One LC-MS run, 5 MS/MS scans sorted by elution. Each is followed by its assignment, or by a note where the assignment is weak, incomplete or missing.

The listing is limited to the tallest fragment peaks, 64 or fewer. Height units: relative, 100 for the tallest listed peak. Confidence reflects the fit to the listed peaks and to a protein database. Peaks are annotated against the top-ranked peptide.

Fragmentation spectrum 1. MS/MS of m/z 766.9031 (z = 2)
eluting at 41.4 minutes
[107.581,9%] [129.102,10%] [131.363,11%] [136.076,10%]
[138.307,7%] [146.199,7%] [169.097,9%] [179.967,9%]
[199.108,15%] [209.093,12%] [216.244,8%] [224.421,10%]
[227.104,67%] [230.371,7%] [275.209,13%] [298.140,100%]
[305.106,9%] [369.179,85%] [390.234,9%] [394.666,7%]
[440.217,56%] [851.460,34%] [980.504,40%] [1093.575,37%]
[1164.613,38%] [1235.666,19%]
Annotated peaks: y2 at 275.209; y3 at 390.234; y7 at 851.460; y8 at 980.504; y9 at 1093.575; y10 at 1164.613; y11 at 1235.666; b2 at 227.104; b3 at 298.140; b4 at 369.179; b5 at 440.217; y1-H2O at 129.102; b2-H2O at 209.093; a2 at 199.108; internal-PA at 169.097; imm Y at 136.076
Match: (fo)-TPAAAIEGQYIDKK [0.90]

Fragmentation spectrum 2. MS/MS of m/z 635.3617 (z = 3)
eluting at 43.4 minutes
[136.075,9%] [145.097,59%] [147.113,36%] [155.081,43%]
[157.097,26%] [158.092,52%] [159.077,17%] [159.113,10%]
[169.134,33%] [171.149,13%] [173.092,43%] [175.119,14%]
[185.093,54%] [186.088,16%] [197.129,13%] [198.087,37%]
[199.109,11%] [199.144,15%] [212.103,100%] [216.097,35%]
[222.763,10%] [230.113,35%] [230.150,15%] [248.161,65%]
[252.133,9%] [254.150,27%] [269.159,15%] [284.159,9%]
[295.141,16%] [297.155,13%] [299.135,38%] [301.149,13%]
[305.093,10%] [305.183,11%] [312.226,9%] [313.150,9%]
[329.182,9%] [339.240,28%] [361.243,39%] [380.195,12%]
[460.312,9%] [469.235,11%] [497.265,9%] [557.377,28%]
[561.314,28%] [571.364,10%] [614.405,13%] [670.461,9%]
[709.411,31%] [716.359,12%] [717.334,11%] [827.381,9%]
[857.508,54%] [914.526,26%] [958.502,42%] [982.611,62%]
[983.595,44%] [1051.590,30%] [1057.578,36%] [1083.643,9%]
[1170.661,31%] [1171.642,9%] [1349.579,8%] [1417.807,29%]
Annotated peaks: y1 at 147.113; y2 at 248.161; y3 at 361.243; y4 at 460.312; y8 at 857.508; y9 at 1051.590; y13 at 1417.807; y13++ at 709.411; b2 at 173.092; b3 at 230.113; b4 at 301.149; y2-H2O at 230.150; b2-H2O at 155.081; b3-H2O at 212.103; b6-H2O at 469.235; a2 at 145.097; internal-GAS-H2O at 198.087; internal-GAS at 216.097; internal-PVG at 254.150; internal-SVP at 284.159; internal-PSN at 299.135; internal-VVI at 312.226; internal-PVGIH(cam) at 561.314
Match: ATGASVPVGIH(cam)PSNVVITK [0.70]

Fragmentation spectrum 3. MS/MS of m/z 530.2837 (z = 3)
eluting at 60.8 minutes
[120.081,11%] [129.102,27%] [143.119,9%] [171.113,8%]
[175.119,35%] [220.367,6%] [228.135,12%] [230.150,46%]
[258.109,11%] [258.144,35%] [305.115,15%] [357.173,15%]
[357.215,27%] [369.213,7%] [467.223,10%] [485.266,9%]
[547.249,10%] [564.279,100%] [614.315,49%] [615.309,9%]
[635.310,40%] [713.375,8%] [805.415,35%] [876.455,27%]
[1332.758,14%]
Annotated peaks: y1 at 175.119; y3 at 467.223; y4 at 564.279; y5 at 635.310; y7 at 805.415; y8 at 876.455; b2 at 258.144; b3 at 357.215; b4 at 485.266; b5 at 614.315; b6 at 713.375; y4-NH3 at 547.249; a2 at 230.150; internal-VA-CO at 143.119; internal-VA at 171.113; internal-VQ at 228.135; internal-QE at 258.109; internal-VQE at 357.173
Match: (cam)-SIVQEVAGLAPYER [0.75]

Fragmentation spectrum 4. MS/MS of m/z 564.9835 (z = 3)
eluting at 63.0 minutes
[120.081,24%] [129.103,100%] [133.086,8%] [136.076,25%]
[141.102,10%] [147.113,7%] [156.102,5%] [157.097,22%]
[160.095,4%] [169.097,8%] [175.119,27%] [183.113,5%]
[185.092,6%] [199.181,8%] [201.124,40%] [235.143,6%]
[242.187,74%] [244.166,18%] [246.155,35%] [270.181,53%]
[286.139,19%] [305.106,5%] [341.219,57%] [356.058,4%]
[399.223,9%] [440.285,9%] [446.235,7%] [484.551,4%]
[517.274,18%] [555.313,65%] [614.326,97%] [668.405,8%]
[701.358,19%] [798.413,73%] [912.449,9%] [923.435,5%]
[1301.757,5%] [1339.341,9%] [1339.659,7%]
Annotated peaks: y1 at 175.119; y2 at 246.155; y4 at 446.235; y5 at 517.274; y6 at 614.326; y7 at 701.358; y8 at 798.413; y9 at 912.449; b1 at 157.097; b2 at 270.181; b3 at 341.219; b4 at 440.285; b5 at 555.313; b6 at 668.405; a1 at 129.103; a2 at 242.187; internal-PA-CO at 141.102; internal-PA at 169.097; internal-PS at 185.092; internal-AVD at 286.139; internal-LAVD at 399.223
Match: (cam)-VLAVDLLNPSPAAEAR [0.90]

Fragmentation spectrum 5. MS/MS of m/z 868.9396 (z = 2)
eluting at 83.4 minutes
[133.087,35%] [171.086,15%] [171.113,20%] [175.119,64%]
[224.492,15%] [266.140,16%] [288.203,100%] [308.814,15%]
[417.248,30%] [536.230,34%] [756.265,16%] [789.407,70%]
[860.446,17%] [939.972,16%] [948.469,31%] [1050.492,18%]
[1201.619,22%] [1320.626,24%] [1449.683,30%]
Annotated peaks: y1 at 175.119; y2 at 288.203; y3 at 417.248; y7 at 789.407; y11 at 1201.619; b2 at 171.113; b5 at 536.230; b9 at 948.469; b13 at 1320.626; b14 at 1449.683
Match: GIDLDALLDLGSDELR with a sodium ion in place of a proton (+21.982 Da); the site is not settled [0.40]

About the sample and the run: This one is from Sordaria macrospora. Mycelium (liquid SWG, 4 days) or ascospores (solid SWG, 9-12 days) ground in liquid nitrogen, lysed; 12% SDS-PAGE lanes cut into 6 slices, in-gel digestion, C18 STAGE tips; nanoLC C18 on Q Exactive HF, data-dependent top-10 HCD. Experimental condition: genotype: wild type; medium: SWG medium. Proteins were cut into peptides with trypsin. Acquisition details: instrument Q Exactive HF, fragmentation HCD.